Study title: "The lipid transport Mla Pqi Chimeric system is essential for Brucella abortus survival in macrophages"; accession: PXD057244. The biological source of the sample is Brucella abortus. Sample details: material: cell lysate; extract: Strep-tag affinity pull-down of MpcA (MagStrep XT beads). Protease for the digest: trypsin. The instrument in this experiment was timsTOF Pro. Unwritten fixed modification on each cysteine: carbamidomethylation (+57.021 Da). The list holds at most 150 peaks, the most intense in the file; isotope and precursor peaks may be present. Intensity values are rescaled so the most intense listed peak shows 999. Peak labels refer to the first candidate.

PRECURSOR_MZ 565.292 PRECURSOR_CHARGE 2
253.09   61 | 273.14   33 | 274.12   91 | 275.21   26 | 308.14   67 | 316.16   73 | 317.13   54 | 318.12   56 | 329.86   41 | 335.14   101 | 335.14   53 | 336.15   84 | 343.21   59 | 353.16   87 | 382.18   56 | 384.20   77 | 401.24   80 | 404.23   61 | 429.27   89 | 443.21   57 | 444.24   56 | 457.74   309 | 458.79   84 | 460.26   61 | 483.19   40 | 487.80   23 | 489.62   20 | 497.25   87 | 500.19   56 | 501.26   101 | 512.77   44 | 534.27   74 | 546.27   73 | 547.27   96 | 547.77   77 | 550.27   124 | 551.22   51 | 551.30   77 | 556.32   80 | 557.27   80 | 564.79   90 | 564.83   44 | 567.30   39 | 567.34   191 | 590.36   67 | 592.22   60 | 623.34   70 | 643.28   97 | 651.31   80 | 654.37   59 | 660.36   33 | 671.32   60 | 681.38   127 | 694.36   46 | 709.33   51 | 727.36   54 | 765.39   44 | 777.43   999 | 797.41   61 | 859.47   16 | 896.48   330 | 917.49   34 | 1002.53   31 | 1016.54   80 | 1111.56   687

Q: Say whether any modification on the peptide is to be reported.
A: Modifications to report: none.

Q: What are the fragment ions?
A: b5-H2O++ at 273.14 | y3-NH3 at 316.16 | b3-H2O at 335.14 | b3 at 353.16 | y4 at 404.23 | y8++ at 457.74 | y9++ at 501.26 | b5-NH3 at 546.27 | y5-NH3 at 550.27 | y5 at 567.30 | b6-NH3 at 709.33 | y7 at 777.43 | b7 at 797.41 | y8-H2O at 896.48

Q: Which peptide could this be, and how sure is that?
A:
1) QSHPLYASAR, 99%

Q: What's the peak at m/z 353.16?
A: m/z 353.16 is labelled b3, which refers to the first 3 residues (QSH), charge 1+.

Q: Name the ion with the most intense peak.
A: The peak at m/z 777.43 is assigned to y7, which represents the last 7 residues (PLYASAR), charge 1+.

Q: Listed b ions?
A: b3 and b7.